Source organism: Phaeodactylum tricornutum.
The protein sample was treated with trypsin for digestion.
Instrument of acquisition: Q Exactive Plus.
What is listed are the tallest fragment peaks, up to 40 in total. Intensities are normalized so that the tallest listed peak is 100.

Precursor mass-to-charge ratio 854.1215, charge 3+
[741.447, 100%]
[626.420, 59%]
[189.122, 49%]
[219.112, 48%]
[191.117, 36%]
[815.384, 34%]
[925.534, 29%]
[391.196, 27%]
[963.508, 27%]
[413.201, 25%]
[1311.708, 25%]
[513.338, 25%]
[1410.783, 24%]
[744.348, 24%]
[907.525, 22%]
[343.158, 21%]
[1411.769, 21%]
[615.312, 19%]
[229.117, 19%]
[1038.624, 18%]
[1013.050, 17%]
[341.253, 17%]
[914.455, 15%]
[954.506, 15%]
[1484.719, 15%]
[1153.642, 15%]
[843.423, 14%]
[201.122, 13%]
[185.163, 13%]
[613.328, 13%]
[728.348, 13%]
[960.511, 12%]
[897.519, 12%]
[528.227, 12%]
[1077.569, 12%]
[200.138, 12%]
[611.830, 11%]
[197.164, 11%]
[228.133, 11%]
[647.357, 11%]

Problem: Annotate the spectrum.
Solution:
- 189.12: y2
- 191.12: internal-AF-CO
- 200.14: internal-QV-CO
- 201.12: internal-SI
- 219.11: internal-AF
- 228.13: internal-QV
- 229.12: internal-ID
- 341.25: b3
- 413.20: internal-IDPS
- 513.34: b5
- 611.83: b12-H2O^2
- 626.42: b6
- 647.36: b13-H2O^2
- 741.45: b7
- 907.53: b9-H2O
- 925.53: b9
- 954.51: b19-H2O^2
- 963.51: b19^2
- 1013.05: b20^2
- 1038.62: b10
- 1077.57: b21^2
- 1153.64: b11
- 1311.71: b13
- 1410.78: b14

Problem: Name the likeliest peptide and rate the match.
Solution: KVLTAIDPSIDSAVSDGKQVEAFAV
How sure: 99%
Also possible: none found

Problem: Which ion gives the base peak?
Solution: m/z 741.447 is b7: the first 7 residues (KVLTAID), charge 1+.

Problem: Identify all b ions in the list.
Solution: b3, b5, b6, b7, b9, b10, b11, b13, b14, b19, b20 and b21.

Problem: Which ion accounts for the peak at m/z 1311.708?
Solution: The ion at m/z 1311.708 is b13, corresponding to the first 13 residues (KVLTAIDPSIDSA), charge 1+.

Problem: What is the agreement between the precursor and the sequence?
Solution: Calculation gives m/z 854.1217, hence an error of -0.2 ppm.